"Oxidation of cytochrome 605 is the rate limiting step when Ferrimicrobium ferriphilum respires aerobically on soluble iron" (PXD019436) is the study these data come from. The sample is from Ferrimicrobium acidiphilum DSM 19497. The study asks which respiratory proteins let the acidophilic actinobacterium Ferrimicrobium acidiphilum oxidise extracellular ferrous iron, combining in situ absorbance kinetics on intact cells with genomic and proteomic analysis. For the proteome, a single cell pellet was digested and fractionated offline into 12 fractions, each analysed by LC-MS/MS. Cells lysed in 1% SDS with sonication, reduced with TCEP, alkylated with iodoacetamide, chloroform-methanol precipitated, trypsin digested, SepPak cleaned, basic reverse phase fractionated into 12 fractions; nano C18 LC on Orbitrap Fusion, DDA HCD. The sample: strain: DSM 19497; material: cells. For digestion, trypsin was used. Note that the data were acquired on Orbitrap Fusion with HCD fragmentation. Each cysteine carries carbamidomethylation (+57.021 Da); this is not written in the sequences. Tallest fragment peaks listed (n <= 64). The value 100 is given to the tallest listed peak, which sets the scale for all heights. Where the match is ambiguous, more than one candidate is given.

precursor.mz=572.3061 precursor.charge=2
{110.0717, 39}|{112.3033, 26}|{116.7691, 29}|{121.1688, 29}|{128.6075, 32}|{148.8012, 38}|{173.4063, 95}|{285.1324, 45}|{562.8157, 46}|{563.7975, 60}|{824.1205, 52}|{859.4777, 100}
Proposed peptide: HFLSLYHAR, 0.60
Measured neutral mass: 1142.598 Da
Ions assigned:
{110.0717, 39} [H immonium]|{112.3033, 26} [?]|{116.7691, 29} [?]|{121.1688, 29} [?]|{128.6075, 32} [?]|{148.8012, 38} [?]|{173.4063, 95} [?]|{285.1324, 45} [b2]|{562.8157, 46} [?]|{563.7975, 60} [prec-NH3++]|{824.1205, 52} [?]|{859.4777, 100} [y7]